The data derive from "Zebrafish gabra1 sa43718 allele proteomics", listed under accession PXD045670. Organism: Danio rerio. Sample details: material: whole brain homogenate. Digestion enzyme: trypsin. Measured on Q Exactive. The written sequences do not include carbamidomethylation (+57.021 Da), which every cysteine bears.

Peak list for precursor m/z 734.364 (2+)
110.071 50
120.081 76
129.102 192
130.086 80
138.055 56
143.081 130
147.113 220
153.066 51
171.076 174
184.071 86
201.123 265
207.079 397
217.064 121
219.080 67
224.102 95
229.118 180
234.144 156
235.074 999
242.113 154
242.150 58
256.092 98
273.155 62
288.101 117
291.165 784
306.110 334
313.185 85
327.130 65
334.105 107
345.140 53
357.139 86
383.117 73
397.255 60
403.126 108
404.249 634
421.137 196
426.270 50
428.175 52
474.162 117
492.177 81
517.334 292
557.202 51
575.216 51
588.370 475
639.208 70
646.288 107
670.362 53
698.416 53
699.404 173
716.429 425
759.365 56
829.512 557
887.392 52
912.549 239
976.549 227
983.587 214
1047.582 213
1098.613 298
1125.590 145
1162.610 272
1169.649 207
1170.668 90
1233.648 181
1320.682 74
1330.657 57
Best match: M(ox)SADAM(ox)LQALLGSK
Certainty: very high, 99%
Formula: C60H106N16O22S2
Calculated mass: 1466.7109 Da
Explained intensity: 84%
Cleavages seen: 13 of 13
Residues whose order the peaks leave open: none
Annotated peaks:
235.074 b2
291.165 y3
404.249 y4
829.512 y8
588.370 y6
716.429 y7
207.079 a2
306.110 b3
1098.613 y11-64
517.334 y5
1162.610 y11
912.549 y9-64
976.549 y9
147.113 y1
983.587 y10-64
1047.582 y10
1169.649 y12-64
421.137 b4
129.102 y1-18
1233.648 y12
171.076 b2-64
699.404 y7-17
234.144 y2
242.113 b3-64
217.064 b2-18
474.162 b5-18
288.101 b3-18
403.126 b4-18
334.105 internal DAM(ox)
357.139 b4-64
313.185 internal LQA
492.177 b5
130.086 y1-17
1320.682 y13
639.208 b6
219.080 internal AM(ox)
273.155 y3-18
242.150 internal LQ
698.416 y7-18
345.140 internal SADA
428.175 b5-64
887.392 b9-64
575.216 b6-64
426.270 internal LQAL